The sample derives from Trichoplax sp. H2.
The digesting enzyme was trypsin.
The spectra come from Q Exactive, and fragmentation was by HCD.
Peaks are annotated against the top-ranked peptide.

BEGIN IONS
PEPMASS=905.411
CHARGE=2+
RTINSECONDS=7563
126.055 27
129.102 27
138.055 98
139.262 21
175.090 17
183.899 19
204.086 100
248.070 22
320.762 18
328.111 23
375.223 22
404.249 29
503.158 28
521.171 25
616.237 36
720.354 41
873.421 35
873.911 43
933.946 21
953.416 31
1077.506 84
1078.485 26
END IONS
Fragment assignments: 375.223: y3 | 1077.506: y9 | 248.070: b2 | 521.171: b5 | 129.102: y1-H2O | 503.158: b5-H2O | 616.237: b6-H2O
Matches:
1. SC(cam)SADLVTQTDQEVEK	probable, 90%
PTMs: carbamidomethylation on C2 | Elemental formula: C72H120N20O32S | Calculated monoisotopic mass: 1808.8098 Da | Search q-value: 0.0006 | From protein: Inositol-1-monophosphatase (TRIADDRAFT_52515, B3RIZ8) | Location: 36-51 | Measured neutral mass: 1808.807 Da | Stretches of unproven order: S1-C2, S3-D5, L6-V7, T8-E13, V14-K16